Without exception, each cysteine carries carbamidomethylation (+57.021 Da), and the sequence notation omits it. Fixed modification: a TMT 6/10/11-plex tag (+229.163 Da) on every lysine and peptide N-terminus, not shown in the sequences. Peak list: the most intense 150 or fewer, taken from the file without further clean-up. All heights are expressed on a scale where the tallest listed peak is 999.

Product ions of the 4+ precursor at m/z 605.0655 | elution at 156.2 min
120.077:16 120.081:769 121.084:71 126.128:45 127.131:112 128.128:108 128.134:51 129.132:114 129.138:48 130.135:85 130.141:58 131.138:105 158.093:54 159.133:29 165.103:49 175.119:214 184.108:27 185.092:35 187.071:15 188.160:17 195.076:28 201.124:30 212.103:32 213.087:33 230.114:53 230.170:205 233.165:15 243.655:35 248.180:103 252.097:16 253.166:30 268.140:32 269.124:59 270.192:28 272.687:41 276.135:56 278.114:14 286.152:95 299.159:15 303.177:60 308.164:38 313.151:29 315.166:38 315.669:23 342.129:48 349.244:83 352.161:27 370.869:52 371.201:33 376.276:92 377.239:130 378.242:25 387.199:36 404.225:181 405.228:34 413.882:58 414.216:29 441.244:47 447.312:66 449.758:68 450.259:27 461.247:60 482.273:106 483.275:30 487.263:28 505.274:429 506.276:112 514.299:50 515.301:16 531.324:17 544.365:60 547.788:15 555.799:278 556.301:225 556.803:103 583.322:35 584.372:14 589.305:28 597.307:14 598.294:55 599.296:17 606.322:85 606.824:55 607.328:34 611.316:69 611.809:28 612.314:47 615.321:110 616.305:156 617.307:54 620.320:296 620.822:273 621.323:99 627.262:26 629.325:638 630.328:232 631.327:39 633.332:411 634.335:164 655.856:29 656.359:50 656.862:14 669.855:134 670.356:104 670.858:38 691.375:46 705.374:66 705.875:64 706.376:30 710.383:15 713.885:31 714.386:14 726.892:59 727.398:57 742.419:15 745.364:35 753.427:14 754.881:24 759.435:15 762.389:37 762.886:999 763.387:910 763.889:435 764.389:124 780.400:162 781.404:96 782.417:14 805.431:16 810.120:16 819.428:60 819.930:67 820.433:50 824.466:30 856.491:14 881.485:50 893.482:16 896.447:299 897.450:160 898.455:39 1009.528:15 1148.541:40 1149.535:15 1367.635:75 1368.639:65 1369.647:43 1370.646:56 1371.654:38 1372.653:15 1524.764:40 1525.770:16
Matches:
- FHDLRPDEVADLFQTTQR (confident, 99%)
From protein: Bis(5'-adenosyl)-triphosphatase (FHIT, P49789); Residues: 47-64; Taxon: Homo sapiens; Observed mass: 2416.233 Da
Fragment matches: 175.119 [y_1] | 303.177 [y_2] | 404.225 [y_3] | 505.274 [y_4] | 633.332 [y_5] | 780.400 [y_6] | 893.482 [y_7] | 377.239 [b_1] | 514.299 [b_2] | 629.325 [b_3] | 315.166 [b_3^2] | 449.758 [b_5^2] | 555.799 [b_7^2] | 370.869 [b_7^3] | 620.320 [b_8^2] | 413.882 [b_8^3] | 669.855 [b_9^2] | 705.374 [b_10^2] | 1524.764 [b_11] | 762.886 [b_11^2] | 819.428 [b_12^2] | 158.093 [y_1-17] | 286.152 [y_2-17] | 387.199 [y_3-17] | 487.263 [y_4-18] | 615.321 [y_5-18] | 616.305 [y_5-17] | 308.164 [y_5-18^2] | 762.389 [y_6-18] | 611.316 [b_3-18] | 881.485 [b_5-17] | 441.244 [b_5-17^2] | 611.809 [b_8-17^2] | 349.244 [a_1] | 185.092 [int PD-28] | 187.071 [int AD] | 212.103 [int QT-18] | 213.087 [int PD] | 230.114 [int QT] | 270.192 [int LR] | 276.135 [int FQ] | 342.129 [int PDE] | 482.273 [int DLRP] | 627.262 [int PDEVAD] | 120.081 [F immonium] | 230.170 [tag ion] | 126.128 [tag reporter] | 127.131 [tag reporter] | 128.128 [tag reporter] | 128.134 [tag reporter] | 129.132 [tag reporter] | 129.138 [tag reporter] | 130.135 [tag reporter] | 130.141 [tag reporter] | 131.138 [tag reporter] | 121.084 [F immonium iso1] | 315.669 [b_3^2 iso1] | 371.201 [b_7^3 iso1] | 378.242 [b_1 iso1] | 405.228 [y_3 iso1] | 414.216 [b_8^3 iso1] | 450.259 [b_5^2 iso1] | 483.275 [int DLRP iso1] | 506.276 [y_4 iso1] | 515.301 [b_2 iso1] | 556.301 [b_7^2 iso1] | 556.803 [b_7^2 iso2] | 612.314 [b_3-18 iso1] | 617.307 [y_5-17 iso1] | 620.822 [b_8^2 iso1] | 621.323 [b_8^2 iso2] | 630.328 [b_3 iso1] | 631.327 [b_3 iso2] | 634.335 [y_5 iso1] | 670.356 [b_9^2 iso1] | 670.858 [b_9^2 iso2] | 705.875 [b_10^2 iso1] | 706.376 [b_10^2 iso2] | 763.387 [b_11^2 iso1] | 763.889 [b_11^2 iso2] | 764.389 [b_11^2 iso3] | 781.404 [y_6 iso1] | 819.930 [b_12^2 iso1] | 820.433 [b_12^2 iso2] | 1525.770 [b_11 iso1]

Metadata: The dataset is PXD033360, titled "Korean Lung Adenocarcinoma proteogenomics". Material from Homo sapiens was analysed. Sample details: material: lung tissue; clinical group: never-smoker lung adenocarcinoma without EGFR or ALK alteration; extract: tryptic peptides, high-pH reversed-phase fraction, global proteome; fraction: 20. The protease here was trypsin. Fragment spectra were generated by HCD and measured on Q Exactive.